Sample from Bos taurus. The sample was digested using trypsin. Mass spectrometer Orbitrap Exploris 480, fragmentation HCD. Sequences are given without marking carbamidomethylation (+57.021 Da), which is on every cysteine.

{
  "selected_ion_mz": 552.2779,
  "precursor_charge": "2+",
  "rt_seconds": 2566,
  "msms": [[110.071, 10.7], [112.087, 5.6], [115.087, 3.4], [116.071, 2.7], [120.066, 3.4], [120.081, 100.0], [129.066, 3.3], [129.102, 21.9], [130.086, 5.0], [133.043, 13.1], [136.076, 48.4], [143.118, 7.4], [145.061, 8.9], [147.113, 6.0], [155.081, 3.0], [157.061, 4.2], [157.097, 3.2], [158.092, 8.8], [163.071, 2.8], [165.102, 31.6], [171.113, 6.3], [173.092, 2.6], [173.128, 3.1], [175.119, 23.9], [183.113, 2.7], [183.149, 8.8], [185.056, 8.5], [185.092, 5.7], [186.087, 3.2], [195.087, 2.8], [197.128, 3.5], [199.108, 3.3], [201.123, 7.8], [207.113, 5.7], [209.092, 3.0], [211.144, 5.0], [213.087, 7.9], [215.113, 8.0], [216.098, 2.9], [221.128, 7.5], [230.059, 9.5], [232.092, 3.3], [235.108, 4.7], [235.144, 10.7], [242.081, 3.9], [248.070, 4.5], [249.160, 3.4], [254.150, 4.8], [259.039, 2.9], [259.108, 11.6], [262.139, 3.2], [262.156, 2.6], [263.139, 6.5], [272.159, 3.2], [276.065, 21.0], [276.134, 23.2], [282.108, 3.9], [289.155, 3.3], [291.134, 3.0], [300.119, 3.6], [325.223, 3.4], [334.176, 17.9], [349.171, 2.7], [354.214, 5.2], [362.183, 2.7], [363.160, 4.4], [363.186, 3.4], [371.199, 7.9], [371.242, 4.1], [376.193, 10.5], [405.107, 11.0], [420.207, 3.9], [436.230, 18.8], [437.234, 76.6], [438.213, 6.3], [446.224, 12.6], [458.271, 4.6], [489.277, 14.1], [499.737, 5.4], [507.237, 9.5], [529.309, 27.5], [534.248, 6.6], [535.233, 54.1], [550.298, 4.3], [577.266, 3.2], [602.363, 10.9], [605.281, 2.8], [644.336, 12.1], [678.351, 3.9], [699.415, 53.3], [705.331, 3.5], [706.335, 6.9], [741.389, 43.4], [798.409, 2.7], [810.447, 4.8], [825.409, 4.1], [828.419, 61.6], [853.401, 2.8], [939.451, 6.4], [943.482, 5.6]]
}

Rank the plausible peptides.
- FQSPDASPVR | 99%

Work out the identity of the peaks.
112.087	imm R-17
120.081	imm F
158.092	y1-17
175.119	y1
259.108	b2-17
276.134	b2
282.108	internal SPD-18
300.119	internal SPD
354.214	y3-17
371.199	y7^2+
371.242	y3
458.271	y4
529.309	y5
644.336	y6
741.389	y7
828.419	y8
939.451	y9-17

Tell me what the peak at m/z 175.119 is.
The m/z 175.119 peak is y1, meaning the last residue (R), charge 1+.